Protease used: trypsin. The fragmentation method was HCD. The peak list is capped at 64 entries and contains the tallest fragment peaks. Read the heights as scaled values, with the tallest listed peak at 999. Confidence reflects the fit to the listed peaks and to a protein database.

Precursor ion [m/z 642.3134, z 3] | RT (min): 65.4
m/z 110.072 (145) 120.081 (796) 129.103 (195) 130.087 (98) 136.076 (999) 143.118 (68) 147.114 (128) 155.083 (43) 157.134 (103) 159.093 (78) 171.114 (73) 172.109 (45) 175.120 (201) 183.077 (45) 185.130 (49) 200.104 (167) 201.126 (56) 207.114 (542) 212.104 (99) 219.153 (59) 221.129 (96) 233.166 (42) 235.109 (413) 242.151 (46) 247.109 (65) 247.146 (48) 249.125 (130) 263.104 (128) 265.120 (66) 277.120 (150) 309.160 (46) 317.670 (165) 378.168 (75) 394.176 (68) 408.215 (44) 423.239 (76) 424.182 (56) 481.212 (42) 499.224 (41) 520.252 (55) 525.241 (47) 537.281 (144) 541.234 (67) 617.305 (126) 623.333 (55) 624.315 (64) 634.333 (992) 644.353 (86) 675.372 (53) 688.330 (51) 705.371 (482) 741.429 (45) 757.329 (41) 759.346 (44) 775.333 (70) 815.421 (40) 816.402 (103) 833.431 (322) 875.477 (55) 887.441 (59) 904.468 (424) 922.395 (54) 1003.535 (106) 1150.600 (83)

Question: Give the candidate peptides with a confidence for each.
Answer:
* AYYTFEFVAQAPNFTR, high, 99%

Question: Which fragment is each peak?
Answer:
175.120 → y1
423.239 → y3
537.281 → y4
634.333 → y5
317.670 → y5^2+
705.371 → y6
833.431 → y7
904.468 → y8
1003.535 → y9
1150.600 → y10
235.109 → b2
499.224 → b4
775.333 → b6
922.395 → b7
520.252 → y4-NH3
617.305 → y5-NH3
309.160 → y5-NH3^2+
815.421 → y7-H2O
816.402 → y7-NH3
408.215 → y7-H2O^2+
887.441 → y8-NH3
481.212 → b4-H2O
757.329 → b6-H2O
207.114 → a2
143.118 → internal VA-CO
171.114 → internal VA
172.109 → internal AQ-CO
200.104 → internal AQ
212.104 → internal PN
221.129 → internal TF-CO
247.109 → internal YT-H2O
247.146 → internal FV
249.125 → internal TF
265.120 → internal YT
277.120 → internal FE
378.168 → internal TFE
541.234 → internal YTFE
120.081 → F immonium
136.076 → Y immonium

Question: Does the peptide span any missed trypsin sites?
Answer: The peptide contains none.

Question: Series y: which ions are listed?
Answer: y1, y3, y4, y5, y6, y7, y8, y9 and y10.